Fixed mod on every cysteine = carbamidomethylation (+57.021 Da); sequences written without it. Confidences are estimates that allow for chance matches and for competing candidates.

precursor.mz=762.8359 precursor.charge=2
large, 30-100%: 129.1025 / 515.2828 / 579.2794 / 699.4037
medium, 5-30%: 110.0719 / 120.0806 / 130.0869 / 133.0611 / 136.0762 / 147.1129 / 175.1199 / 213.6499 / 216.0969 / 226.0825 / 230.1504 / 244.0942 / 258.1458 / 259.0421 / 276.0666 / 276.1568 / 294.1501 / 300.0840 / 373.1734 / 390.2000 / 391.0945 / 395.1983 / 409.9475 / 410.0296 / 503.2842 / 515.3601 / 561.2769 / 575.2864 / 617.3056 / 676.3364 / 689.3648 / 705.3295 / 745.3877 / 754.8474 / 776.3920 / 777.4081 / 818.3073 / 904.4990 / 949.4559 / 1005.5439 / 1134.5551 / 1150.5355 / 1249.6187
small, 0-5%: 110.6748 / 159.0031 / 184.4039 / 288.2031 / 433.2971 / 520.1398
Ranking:
1) DCDETKSWINEK, 0.99
Modified residues: only the fixed ones; Monoisotopic mass: 1523.6562 Da; Mass error: +0.7 ppm
Annotation: y1-H2O at 129.1025, y1-NH3 at 130.0869, y1 at 147.1129, y2-H2O at 258.1458, b2 at 276.0666, y2 at 276.1568, y3-NH3 at 373.1734, y3 at 390.2000, b3 at 391.0945, y4 at 503.2842, b4 at 520.1398, y5 at 689.3648, y11²⁺ at 705.3295, y6 at 776.3920, b7-H2O at 818.3073, y7 at 904.4990, y8 at 1005.5439, y10 at 1249.6187

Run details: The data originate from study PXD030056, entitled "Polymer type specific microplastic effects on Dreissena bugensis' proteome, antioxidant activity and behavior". The sample is from Dreissena rostriformis bugensis. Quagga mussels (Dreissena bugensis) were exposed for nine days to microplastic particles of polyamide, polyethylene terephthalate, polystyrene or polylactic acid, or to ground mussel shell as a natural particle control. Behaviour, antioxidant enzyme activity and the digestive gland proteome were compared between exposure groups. The sample: material: digestive gland. Digestion was done with trypsin. Spectra from Q Exactive HF-X.